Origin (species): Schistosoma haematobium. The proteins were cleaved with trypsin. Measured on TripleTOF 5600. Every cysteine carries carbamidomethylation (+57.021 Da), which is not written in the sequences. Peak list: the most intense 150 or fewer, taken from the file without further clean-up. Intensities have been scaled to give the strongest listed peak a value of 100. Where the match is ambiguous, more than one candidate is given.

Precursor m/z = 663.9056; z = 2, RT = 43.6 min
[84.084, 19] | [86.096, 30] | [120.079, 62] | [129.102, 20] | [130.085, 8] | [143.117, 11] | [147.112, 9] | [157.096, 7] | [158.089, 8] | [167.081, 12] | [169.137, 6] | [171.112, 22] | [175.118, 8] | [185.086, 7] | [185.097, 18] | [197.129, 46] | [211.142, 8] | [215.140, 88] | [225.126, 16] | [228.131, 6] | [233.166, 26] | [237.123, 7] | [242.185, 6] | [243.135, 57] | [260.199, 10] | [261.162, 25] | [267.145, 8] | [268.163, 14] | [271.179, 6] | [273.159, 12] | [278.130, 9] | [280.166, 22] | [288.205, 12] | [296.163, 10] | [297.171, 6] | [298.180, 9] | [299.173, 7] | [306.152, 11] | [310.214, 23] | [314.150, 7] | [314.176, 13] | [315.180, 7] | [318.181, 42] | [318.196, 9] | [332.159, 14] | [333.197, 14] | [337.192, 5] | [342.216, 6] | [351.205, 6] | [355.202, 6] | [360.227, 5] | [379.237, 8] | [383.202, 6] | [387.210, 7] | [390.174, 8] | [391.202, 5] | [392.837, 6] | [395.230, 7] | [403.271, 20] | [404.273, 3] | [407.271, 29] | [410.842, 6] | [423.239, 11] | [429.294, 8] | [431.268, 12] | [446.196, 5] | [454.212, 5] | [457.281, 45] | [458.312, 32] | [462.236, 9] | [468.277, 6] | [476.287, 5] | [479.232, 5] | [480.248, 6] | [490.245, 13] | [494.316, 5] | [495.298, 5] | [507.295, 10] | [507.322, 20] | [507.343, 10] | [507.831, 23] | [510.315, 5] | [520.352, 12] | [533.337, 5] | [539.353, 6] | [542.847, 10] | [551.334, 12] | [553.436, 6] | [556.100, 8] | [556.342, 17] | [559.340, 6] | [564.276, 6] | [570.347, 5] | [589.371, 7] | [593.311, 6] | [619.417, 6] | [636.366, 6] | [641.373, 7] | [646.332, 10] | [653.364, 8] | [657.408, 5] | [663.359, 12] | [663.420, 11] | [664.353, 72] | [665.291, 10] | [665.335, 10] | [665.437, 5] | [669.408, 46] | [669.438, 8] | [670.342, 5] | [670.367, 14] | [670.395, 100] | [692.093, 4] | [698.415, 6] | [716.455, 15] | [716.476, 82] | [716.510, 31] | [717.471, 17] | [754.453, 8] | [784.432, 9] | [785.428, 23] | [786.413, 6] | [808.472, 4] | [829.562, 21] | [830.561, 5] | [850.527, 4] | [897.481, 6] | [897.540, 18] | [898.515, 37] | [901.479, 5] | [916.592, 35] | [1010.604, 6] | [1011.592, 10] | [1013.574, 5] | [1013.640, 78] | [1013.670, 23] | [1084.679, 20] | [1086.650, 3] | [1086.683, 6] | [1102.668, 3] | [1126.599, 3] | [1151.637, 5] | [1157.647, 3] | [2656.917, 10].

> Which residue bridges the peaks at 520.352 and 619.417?
That is a gap of 99.065, so it matches valine (V) (residue mass 99.068).

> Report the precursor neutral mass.
By the relation M = (m/z − 1.00728) × 2, M is 1325.797 Da.

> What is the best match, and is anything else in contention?
ELAPSLPVIFLK, 99%

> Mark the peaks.
Imm-L/I (86.096) | Imm-F (120.079) | y1-H2O (129.102) | y1-NH3 (130.085) | y1 (147.112) | a2 (215.140) | b2-H2O (225.126) | y2-H2O (242.185) | b2 (243.135) | y2 (260.199) | internal PSL-H2O (280.166) | b3-H2O (296.163) | internal PSL (298.180) | internal LPV (310.214) | b3 (314.176) | internal VIF (360.227) | internal PSLP (395.230) | y3 (407.271) | internal PVIF (457.281) | b5-H2O (480.248) | y9(2+) (507.322) | y4 (520.352) | y10(2+) (542.847) | y5 (619.417) | y6 (716.476) | y7 (829.562) | y7 isotope (830.561) | y8 (916.592) | y9 (1013.640) | y10 (1084.679)

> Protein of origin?
AAA+ ATPase domain-containing protein (MS3_00010331, A0A922LNH6), residues 4442 to 4453 (other genes whose proteins hold it: 1).

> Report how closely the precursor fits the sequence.
Against the calculated m/z of 663.9052, the error is +0.6 ppm.

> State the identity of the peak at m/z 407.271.
You are looking at y3 at m/z 407.271, which corresponds to the last 3 residues (FLK), charge 1+.

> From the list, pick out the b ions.
b2 and b3.